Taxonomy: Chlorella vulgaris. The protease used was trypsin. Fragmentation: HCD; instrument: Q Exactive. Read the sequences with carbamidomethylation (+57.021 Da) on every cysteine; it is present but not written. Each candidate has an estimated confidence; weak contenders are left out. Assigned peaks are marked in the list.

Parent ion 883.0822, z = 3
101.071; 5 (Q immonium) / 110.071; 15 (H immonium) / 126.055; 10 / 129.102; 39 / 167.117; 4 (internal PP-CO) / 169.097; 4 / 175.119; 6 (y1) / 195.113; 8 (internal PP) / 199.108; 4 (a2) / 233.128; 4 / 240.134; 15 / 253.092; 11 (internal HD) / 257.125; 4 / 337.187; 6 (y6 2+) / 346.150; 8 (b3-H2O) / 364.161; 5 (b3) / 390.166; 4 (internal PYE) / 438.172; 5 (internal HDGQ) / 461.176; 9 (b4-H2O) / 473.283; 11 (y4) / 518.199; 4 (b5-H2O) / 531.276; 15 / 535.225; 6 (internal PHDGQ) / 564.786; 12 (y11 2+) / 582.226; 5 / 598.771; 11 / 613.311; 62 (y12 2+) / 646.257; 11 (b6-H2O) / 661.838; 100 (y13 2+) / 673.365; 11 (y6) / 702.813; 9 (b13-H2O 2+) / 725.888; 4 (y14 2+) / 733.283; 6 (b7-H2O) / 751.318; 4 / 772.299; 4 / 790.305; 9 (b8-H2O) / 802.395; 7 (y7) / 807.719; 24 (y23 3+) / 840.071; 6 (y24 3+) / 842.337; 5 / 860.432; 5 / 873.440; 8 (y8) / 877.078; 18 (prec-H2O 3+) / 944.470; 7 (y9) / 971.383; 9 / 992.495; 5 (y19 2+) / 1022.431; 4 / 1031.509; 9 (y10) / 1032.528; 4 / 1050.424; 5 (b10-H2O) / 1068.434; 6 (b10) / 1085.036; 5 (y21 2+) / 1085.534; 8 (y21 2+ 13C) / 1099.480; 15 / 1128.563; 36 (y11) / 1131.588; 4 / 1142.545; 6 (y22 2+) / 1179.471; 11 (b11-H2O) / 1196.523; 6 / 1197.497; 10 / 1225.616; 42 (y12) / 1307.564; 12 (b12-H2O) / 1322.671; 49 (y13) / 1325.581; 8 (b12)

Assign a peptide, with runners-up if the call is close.
EPHDGQSGPYEKPPPSAAEAEGLQR
Confidence in the match: very high